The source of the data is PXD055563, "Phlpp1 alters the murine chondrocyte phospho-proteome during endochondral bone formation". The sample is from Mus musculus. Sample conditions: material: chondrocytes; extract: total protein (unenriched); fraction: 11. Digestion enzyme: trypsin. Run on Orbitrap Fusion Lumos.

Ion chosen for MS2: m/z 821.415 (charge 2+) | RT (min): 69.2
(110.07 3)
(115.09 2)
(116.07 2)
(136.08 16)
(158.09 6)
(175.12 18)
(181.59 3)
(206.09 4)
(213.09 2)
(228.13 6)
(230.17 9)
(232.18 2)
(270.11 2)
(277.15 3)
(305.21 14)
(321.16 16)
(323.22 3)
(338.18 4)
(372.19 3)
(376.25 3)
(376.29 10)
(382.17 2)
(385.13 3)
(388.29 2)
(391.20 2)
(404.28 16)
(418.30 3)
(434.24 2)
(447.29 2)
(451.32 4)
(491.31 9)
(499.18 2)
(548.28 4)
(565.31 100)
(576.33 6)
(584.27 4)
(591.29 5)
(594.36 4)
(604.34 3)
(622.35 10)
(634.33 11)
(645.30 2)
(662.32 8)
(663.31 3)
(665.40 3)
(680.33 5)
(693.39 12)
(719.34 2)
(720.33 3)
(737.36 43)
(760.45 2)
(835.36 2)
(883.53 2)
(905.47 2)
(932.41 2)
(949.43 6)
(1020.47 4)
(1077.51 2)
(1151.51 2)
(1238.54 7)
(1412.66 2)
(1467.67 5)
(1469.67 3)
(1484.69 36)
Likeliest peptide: [TMTpro]-VSMAPDGN[Deamidated]GGLYR
Estimated confidence: secure
Lower-ranked matches: none close
Modifications: a TMTpro tag on the N-terminus and deamidation on N8 | Monoisotopic mass: 1640.8153 Da | Share of listed intensity explained: 71% | Backbone bonds with an ion: 9 of 12 | Observed mass: 1640.815 Da | Stretches of unproven order: P5-D6, G9-L11
Interpreted peaks:
* 136.08 = Y immonium
* 158.09 = y1-17
* 175.12 = y1
* 213.09 = int. PD
* 228.13 = int. GGL
* 270.11 = int. PDG
* 305.21 = intact tag
* 321.16 = y2-17
* 338.18 = y2
* 376.29 = a1
* 385.13 = int. PDGN[Deamidated]
* 391.20 = int. GGLY
* 404.28 = b1
* 434.24 = y3-17
* 491.31 = b2
* 499.18 = int. PDGN[Deamidated]GG
* 548.28 = y5-17
* 565.31 = y5
* 594.36 = a3
* 604.34 = b3-18
* 622.35 = b3
* 663.31 = y6-17
* 665.40 = a4
* 680.33 = y6
* 693.39 = b4
* 720.33 = y7-17
* 737.36 = y7
* 835.36 = y8-17
* 905.47 = b6
* 932.41 = y9-17
* 949.43 = y9
* 1020.47 = y10
* 1077.51 = b8
* 1151.51 = y11
* 1238.54 = y12